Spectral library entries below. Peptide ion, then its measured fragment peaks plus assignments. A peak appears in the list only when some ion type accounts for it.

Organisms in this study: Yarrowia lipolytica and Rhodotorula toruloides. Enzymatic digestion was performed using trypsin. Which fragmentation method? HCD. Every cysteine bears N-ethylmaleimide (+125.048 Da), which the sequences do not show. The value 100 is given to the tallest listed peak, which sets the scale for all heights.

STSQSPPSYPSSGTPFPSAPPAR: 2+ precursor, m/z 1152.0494
175.118/1.4 [y1]
216.096/1.6 [int(SQ)]
258.110/1.1 [b3-H2O]
282.144/1.4 [int(SPP)]
343.209/1.9 [y3]
404.178/1.4 [b4]
423.231/1.5 [y4-NH3]
440.261/16.3 [y4]
445.209/3.2 [int(PPSY)]
473.201/1.9 [b5-H2O]
491.212/2.6 [b5]
511.298/2.1 [y5]
570.255/1.3 [b6-H2O]
695.383/9.4 [y7]
858.423/2.1 [y17^2]
897.942/5.1 [y18-H2O^2]
906.948/100.0 [y18^2]
917.398/8.6 [b9-H2O]
918.384/1.6 [b9-NH3]
935.411/9.3 [b9]
939.504/12.4 [y9]
950.464/8.6 [y19^2]
1097.580/3.8 [y11]
1184.593/2.4 [y12]
1271.634/2.3 [y13]
1350.686/1.6 [y14-H2O]
1368.690/45.8 [y14]
1531.760/6.6 [y15]
1618.781/2.1 [y16]
1715.845/7.1 [y17]
1812.887/10.2 [y18]
Confidence in the match: 99%

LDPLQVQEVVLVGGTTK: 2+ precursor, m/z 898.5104
183.148/11.9 [int(PL-CO)]
211.143/10.5 [int(PL)]
326.167/11.1 [b3]
339.201/31.0 [int(PLQ)]
438.271/10.8 [int(PLQV)]
463.250/26.0 [y5]
562.318/15.5 [y6]
567.310/12.3 [b5]
666.383/15.2 [b6]
675.400/23.5 [y7]
774.471/18.4 [y8]
775.935/9.9 [y15-NH3^2]
784.454/100.0 [y15^2]
873.540/16.0 [y9]
923.481/9.4 [b8]
1002.570/19.2 [y10]
1130.637/62.3 [y11]
1229.703/57.6 [y12]
1357.766/39.0 [y13]
1470.860/10.6 [y14]
Confidence in the match: 99%

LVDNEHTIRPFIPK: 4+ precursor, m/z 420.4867
110.071/11.8 [imm. H]
129.101/24.6 [y1-H2O]
130.085/9.4 [y1-NH3]
147.112/20.1 [y1]
185.164/72.0 [a2]
187.107/7.9 [int(VD-CO)]
213.159/8.2 [b2]
215.102/8.5 [int(VD)]
226.154/25.9 [y2-H2O]
230.075/15.2 [int(DN)]
244.164/82.1 [y2]
451.255/19.4 [y11^3]
486.304/14.0 [y8^2]
489.596/100.0 [y12^3]
514.312/10.3 [int(IRPF)]
522.619/45.3 [y13^3]
545.828/8.2 [y9-H2O^2]
554.831/33.7 [y9^2]
601.367/7.0 [y5]
610.356/8.3 [y10-H2O^2]
619.354/16.2 [y10^2]
661.845/28.0 [b11^2]
676.377/34.6 [y11^2]
724.885/10.7 [y12-H2O^2]
733.889/63.8 [y12^2]
971.597/10.6 [y8]
Confidence in the match: 99%